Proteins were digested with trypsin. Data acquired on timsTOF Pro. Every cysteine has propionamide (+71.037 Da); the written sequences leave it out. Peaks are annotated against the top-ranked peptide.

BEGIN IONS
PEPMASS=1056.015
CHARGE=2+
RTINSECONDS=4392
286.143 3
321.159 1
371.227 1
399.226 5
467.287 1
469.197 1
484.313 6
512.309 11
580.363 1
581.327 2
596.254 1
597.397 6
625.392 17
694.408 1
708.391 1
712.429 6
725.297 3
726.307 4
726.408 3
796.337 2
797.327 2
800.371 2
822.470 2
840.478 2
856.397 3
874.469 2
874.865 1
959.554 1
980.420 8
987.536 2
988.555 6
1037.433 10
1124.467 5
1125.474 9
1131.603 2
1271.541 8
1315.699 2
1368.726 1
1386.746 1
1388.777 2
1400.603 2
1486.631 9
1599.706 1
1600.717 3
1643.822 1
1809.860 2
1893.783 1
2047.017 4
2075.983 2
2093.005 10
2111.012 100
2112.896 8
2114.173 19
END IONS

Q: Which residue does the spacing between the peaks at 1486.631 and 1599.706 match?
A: The observed gap, 113.075, agrees with the residue mass of leucine or isoleucine (L/I), 113.084.

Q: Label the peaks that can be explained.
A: b3 at 286.143; y2 at 321.159; a4 at 371.227; b4 at 399.226; a5 at 484.313; b5 at 512.309; y4 at 596.254; a6 at 597.397; b6 at 625.392; b7-H2O at 694.408; b7 at 712.429; y5 at 725.297; y6 at 796.337; y14++ at 800.371; b8-H2O at 822.470; b8 at 840.478; a9 at 959.554; y8 at 980.420; b9 at 987.536; y9 at 1037.433; y10 at 1124.467; b11 at 1131.603; y11 at 1271.541; b13 at 1315.699; b14-H2O at 1368.726; b14 at 1386.746; y13 at 1486.631; y14 at 1599.706; b16 at 1643.822; parent at 2111.012

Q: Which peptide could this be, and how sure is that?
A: LGDLLISQFSGPSAEQM(ox)CK
Reliability: 0.99